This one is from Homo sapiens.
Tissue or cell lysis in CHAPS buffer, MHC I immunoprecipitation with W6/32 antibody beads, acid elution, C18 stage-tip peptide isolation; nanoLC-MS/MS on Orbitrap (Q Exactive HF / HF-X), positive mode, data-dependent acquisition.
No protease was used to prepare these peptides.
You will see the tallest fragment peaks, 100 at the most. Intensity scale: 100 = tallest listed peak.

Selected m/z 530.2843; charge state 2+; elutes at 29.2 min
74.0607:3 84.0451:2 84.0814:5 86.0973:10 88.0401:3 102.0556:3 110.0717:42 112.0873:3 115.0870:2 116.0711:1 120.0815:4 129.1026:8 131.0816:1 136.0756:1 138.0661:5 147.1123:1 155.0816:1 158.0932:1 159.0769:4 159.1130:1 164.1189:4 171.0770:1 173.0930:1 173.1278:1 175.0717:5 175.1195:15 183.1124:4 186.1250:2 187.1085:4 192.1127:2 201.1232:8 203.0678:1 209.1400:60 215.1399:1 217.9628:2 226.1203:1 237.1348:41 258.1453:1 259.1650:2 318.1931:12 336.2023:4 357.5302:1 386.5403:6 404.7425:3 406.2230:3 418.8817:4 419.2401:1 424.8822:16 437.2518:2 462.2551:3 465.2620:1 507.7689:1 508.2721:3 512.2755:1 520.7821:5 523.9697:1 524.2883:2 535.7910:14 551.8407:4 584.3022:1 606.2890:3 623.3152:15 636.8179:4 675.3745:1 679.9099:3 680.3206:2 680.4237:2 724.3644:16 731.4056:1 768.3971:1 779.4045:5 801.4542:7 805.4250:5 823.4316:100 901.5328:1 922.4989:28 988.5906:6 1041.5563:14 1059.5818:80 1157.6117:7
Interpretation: HVVTPTYSR (0.99)
Modifications: none
Monoisotopic mass: 1058.5509 Da
Error: +3.0 ppm
Protein match: Galactosylgalactosylxylosylprotein 3-beta-glucuronosyltransferase 1 (B3GAT1, Q9P2W7)
Observed mass: 1058.554 Da
Residues the ladder does not order: P5-S8
Peak labels: 74.0607 imm. T | 110.0717 imm. H | 112.0873 imm. R-NH3 | 136.0756 imm. Y | 158.0932 y1-NH3 | 173.1278 int. VT-CO | 175.1195 y1 | 183.1124 int. VT-H2O | 201.1232 int. VT | 209.1400 a2 | 237.1348 b2 | 318.1931 b3-H2O | 336.2023 b3 | 419.2401 b4-H2O | 437.2518 b4 | 606.2890 y5-NH3 | 623.3152 y5 | 724.3644 y6 | 805.4250 y7-H2O | 823.4316 y7 | 922.4989 y8